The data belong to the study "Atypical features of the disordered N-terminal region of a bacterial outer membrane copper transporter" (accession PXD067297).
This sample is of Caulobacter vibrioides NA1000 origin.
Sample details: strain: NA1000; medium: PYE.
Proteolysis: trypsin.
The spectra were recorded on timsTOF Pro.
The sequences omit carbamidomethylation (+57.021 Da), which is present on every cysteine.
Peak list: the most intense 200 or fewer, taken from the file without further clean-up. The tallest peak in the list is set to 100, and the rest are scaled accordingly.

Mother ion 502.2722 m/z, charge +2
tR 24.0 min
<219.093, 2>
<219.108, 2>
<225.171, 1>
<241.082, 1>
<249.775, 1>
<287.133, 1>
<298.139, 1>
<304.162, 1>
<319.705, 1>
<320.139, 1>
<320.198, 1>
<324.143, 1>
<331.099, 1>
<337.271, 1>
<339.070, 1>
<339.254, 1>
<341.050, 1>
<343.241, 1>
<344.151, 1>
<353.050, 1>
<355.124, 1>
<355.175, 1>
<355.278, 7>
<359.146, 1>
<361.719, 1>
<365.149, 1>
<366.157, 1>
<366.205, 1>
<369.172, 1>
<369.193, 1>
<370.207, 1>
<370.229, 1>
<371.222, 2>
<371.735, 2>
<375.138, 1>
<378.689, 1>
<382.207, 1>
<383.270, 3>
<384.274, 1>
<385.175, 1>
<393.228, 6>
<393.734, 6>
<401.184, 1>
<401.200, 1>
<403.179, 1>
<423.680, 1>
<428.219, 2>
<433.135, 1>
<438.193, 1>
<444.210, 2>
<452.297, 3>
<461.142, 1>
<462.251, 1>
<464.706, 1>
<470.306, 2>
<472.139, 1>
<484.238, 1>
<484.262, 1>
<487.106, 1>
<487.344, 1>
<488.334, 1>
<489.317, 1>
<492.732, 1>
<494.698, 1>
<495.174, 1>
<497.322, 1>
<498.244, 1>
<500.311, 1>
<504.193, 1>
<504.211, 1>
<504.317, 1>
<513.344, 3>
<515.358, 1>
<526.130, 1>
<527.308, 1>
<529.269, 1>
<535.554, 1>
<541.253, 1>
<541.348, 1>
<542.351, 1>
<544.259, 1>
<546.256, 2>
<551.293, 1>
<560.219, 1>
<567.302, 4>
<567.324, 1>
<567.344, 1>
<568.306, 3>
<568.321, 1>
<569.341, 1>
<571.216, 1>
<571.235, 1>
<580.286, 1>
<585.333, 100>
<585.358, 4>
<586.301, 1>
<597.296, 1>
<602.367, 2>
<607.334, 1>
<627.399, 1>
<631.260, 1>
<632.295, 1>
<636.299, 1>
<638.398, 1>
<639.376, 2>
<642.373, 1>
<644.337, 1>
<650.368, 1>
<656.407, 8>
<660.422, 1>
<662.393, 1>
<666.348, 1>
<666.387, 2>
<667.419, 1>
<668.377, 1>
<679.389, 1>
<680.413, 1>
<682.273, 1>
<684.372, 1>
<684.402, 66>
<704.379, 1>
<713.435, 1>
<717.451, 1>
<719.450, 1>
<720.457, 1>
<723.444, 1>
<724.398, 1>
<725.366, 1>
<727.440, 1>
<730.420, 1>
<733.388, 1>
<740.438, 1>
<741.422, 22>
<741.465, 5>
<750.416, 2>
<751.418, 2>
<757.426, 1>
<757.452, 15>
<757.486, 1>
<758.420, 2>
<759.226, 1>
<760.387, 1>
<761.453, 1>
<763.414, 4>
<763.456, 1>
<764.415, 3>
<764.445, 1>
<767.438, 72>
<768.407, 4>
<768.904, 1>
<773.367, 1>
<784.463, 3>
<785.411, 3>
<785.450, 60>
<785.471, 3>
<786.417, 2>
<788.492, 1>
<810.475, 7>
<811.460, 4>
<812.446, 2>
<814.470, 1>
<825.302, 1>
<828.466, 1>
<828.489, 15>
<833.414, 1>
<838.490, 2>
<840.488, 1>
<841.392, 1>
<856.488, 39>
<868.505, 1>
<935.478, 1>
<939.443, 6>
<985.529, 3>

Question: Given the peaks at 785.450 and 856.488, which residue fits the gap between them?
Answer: Between the peaks lies a gap of 71.038, matching alanine (A), for which the residue mass is 71.037.

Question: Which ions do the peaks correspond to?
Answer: 383.270 (b3 +RLI) | 470.306 (b4 +S) | 585.333 (b5 +D) | 684.402 (b6 +V) | 785.450 (b7 +T) | 393.228 (b7++) | 856.488 (b8 +A) | 401.200 (y4-H2O) | 452.297 (b4-H2O) | 567.324 (b5-H2O) | 666.387 (b6-H2O) | 767.438 (b7-H2O) | 355.278 (a3) | 656.407 (a6) | 757.452 (a7) | 828.489 (a8) | 403.179 (int. SDVT) | 384.274 (b3 isotope) | 393.734 (b7++ isotope)

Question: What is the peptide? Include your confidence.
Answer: RLISDVTAE [99%]

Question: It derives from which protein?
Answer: Protein-export protein SecB (secB, B8GW20), residues 123 to 131.

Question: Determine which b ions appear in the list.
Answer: b3, b4, b5, b6, b7 and b8.